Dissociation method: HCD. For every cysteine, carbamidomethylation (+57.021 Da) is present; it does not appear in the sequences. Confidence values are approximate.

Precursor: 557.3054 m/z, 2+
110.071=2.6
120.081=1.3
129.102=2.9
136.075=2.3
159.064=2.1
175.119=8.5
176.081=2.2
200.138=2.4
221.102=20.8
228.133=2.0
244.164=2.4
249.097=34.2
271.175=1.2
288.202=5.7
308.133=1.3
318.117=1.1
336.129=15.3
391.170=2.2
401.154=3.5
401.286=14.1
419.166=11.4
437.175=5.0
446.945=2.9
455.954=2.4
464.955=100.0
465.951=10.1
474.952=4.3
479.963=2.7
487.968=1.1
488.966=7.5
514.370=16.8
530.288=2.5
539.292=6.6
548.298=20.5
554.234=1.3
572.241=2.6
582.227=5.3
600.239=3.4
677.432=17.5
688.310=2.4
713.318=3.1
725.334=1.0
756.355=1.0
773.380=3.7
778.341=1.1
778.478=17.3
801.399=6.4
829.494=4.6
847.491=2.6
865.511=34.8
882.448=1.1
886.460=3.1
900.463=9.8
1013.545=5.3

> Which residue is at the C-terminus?
Arginine, written R.

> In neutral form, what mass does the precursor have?
1112.596 Da, which is the difference m/z − 1.00728 multiplied by 2.

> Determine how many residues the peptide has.
9 residues in total.

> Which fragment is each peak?
y1: 175.12
y2: 288.20
y3: 401.29
y4: 514.37
y5: 677.43
y6: 778.48
y7: 865.51
b2: 249.10
b3: 336.13
b4: 437.18
b5: 600.24
b6: 713.32
y2-NH3: 271.18
b3-H2O: 318.12
b4-H2O: 419.17
b5-H2O: 582.23
a2: 221.10
a3: 308.13
a5: 572.24
precursor-H2O^2+: 548.30
imm H: 110.07
imm Y: 136.08

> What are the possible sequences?
[Gln->pyro-Glu]-QHSTYILLR (0.99)